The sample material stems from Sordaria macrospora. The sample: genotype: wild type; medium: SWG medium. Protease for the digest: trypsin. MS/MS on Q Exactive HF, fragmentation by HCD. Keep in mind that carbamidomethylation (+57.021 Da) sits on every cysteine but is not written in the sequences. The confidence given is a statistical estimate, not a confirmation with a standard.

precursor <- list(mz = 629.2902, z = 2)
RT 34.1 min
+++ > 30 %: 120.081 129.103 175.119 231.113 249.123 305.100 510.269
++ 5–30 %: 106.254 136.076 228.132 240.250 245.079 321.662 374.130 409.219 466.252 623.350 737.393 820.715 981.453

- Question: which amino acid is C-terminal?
  R (arginine).

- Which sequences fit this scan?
  EFDENLTAYR (prob. 99%)

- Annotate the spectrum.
  175.119  y1
409.219  y3
510.269  y4
623.350  y5
737.393  y6
374.130  b3-18
249.123  a2
228.132  internal-NL
245.079  internal-DE
120.081  immonium F
136.076  immonium Y

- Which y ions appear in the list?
  y1, y3, y4, y5 and y6.

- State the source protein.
  Structural maintenance of chromosomes protein (SMACR_01999, A0A8S8ZS30), residues 760 to 769.

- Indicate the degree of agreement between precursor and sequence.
  Theoretical m/z = 629.2909, thus error = -1.2 ppm.